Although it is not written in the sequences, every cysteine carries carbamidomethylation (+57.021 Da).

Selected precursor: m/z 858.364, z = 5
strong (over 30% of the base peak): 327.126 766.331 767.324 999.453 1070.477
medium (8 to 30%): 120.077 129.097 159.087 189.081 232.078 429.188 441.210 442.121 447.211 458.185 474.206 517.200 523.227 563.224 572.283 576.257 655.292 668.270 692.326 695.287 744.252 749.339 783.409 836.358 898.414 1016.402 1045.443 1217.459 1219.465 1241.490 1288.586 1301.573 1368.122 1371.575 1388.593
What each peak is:
655.292	y6
999.453	y9 +SEQ
1070.477	y10 +A
1301.573	y12 +CA
1388.593	y13 +S
668.270	b6
767.324	b7 +V
695.287	b12++
766.331	y7-NH3
1371.575	y13-NH3
749.339	b7-H2O
474.206	int. PDNF
Proposed sequence: DGEHQTVMM(ox)GWTGDNGDPDNFFATLFSCAASEQGSNYSK
Est. probability: 35%
Close rivals: DGEHQTVM(ox)MGWTGDNGDPDNFFATLFSCAASEQGSNYSK, 20%
These differ only in where the modification sits.
Observed mass: 4286.784 Da

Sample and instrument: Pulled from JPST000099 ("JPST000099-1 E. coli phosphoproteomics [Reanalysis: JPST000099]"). Organism: Escherichia coli. Enzyme: trypsin. Instrument for these spectra: TripleTOF 5600.